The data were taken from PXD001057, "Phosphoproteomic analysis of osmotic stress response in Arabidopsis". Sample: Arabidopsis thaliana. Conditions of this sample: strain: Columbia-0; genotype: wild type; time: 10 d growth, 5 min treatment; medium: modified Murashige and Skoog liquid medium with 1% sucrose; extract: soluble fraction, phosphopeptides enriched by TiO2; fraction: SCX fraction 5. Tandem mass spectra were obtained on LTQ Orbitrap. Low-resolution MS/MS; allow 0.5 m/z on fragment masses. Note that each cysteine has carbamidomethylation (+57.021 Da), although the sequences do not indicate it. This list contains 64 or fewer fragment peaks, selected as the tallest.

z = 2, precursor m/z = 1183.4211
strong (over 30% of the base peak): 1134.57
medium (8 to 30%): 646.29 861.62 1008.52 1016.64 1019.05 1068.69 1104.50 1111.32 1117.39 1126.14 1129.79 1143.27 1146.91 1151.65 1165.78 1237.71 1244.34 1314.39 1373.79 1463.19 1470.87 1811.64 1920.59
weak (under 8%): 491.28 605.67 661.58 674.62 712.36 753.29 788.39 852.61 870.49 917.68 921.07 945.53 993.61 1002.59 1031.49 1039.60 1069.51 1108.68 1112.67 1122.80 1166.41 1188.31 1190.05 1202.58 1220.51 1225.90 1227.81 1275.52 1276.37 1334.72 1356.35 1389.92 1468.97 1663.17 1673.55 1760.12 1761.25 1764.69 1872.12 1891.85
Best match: SLEEM(ox)SGENEDNENS(ph)NNDSR
Estimated confidence: 0.85
Other possibilities: SLEEM(ox)SGENEDNENSNNDS(ph)R (0.15)
The peaks do not settle the modification site.
Modified residues: oxidation on M5 and phosphorylation on S15 | Explained intensity: 41% | Bonds covered: 6 of 19 | Source protein: Inorganic phosphate transporter 1-4 (PHT1-4, Q96303) | Neutral mass: 2364.828 Da | Stretches of unproven order: S1-E3, E4-N9, N12-S15, N17-R20
Peak assignments (top candidate): parent-H3PO4++ = 1134.57; b11 = 1237.71; y11 = 1373.79; b8-H2O = 861.62; y10-H3PO4 = 1146.91; b10-H2O = 1104.50; y17++ = 1019.05; y9 = 1129.79; y8-H3PO4 = 917.68; b10 = 1122.80; b9 = 993.61; b12-NH3 = 1334.72; y12-H3PO4 = 1389.92; y5 = 605.67; y9-H3PO4 = 1031.49; y11-H3PO4 = 1275.52; y6-H3PO4 = 674.62; b17-H3PO4 = 1891.85; y11-H3PO4 iso1 = 1276.37; y4 = 491.28; y9-NH3 = 1112.67